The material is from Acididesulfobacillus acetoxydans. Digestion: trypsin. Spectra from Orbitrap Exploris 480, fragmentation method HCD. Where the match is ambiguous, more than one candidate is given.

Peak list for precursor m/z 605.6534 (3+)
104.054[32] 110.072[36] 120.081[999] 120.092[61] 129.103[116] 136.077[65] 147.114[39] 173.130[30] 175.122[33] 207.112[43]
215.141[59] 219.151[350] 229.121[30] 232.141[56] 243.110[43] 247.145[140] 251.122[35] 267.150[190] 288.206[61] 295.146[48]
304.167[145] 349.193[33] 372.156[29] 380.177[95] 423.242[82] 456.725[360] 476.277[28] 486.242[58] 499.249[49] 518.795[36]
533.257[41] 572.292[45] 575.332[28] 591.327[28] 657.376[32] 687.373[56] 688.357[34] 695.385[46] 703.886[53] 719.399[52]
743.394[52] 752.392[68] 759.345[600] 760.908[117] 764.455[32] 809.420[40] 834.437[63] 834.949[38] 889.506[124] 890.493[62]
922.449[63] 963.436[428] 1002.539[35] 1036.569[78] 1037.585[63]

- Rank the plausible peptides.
  FFNQELFGLDKTLDK - confident, 99%

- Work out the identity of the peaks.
  120.08 -> immonium F | 129.10 -> y(1)-18 | 147.11 -> y(1) | 267.15 -> a(2) | 295.15 -> b(2) | 372.16 -> internal NQE | 476.28 -> y(4) | 518.80 -> y(9)^2+ | 575.33 -> y(10)^2+ | 703.89 -> y(12)^2+ | 719.40 -> y(6) | 752.39 -> y(13)-17^2+ | 760.91 -> y(13)^2+ | 834.44 -> y(14)^2+ | 889.51 -> y(8) | 1036.57 -> y(9)